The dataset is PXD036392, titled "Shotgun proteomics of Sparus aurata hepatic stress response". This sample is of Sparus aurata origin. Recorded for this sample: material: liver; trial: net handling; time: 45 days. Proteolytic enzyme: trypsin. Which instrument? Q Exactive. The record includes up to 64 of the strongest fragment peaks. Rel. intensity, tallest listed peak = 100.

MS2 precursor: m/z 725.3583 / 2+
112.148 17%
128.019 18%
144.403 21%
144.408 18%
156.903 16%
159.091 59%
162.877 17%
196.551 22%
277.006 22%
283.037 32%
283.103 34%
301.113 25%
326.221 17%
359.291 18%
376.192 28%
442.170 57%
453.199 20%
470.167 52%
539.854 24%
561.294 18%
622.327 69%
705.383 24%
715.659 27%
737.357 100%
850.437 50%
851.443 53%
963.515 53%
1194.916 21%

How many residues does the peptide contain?
It has 12 residues.

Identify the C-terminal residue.
Arginine, written R.

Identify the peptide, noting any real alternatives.
QGDWLIDFVSNR
Confidence: 99%

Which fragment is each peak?
737.36 (y6); 622.33 (y5); 159.09 (imm W); 963.52 (y8); 851.44 (y7 isotope); 470.17 (b4-NH3); 850.44 (y7); 283.10 (b3-H2O); 376.19 (y3); 301.11 (b3)

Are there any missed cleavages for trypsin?
The peptide contains none.

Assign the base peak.
The peak at m/z 737.357 is assigned to y6, which represents the last 6 residues (DFVSNR), charge 1+.

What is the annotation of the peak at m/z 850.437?
m/z 850.437 is due to y7, that is, the last 7 residues (IDFVSNR), charge 1+.

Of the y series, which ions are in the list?
y3, y5, y6, y7 and y8.